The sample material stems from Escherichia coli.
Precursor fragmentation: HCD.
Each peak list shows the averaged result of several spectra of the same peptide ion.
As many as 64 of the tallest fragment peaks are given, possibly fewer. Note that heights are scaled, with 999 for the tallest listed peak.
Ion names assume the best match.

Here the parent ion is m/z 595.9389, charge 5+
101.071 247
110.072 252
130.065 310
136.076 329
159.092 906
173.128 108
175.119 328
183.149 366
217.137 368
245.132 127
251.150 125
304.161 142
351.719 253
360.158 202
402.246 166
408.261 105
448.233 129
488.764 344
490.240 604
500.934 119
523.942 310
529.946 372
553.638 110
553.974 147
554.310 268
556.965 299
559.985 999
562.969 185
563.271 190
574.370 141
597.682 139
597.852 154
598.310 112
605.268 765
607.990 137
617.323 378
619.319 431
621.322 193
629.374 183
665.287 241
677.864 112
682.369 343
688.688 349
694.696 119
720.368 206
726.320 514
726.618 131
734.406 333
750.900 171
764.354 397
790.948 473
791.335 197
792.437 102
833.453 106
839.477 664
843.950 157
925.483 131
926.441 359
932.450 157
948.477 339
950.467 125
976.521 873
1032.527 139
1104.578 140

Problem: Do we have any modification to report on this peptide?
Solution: No, none.

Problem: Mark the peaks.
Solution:
175.119,y1+ +R
402.246,y3+ +LN
629.374,y5+ +NL
792.437,y6+ +Y
976.521,y8+ +PS
488.764,y8++
1104.578,y9+ +Q
621.322,y10++ +H
677.864,y11++ +I
734.406,y12++ +L
790.948,y13++ +L
839.477,y14++ +P
559.985,y14+++
597.682,y15+++ +I
360.158,b3+ +MVE
574.370,internal-PLLIH
101.071,immonium Q
110.072,immonium H
136.076,immonium Y
159.092,immonium W

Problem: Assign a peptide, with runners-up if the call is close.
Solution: MVELLREWKIPLLIHQPSYNLLNR [0.99]

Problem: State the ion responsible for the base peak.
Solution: The peak at m/z 559.985 is y14+++: the last 14 residues (PLLIHQPSYNLLNR), charge 3+.

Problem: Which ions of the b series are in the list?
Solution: b3.

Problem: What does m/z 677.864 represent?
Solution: The peak at m/z 677.864 belongs to y11++, i.e. the last 11 residues (IHQPSYNLLNR), charge 2+.

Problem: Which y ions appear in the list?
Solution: y1, y3, y5, y6, y8, y9, y10, y11, y12, y13, y14 and y15.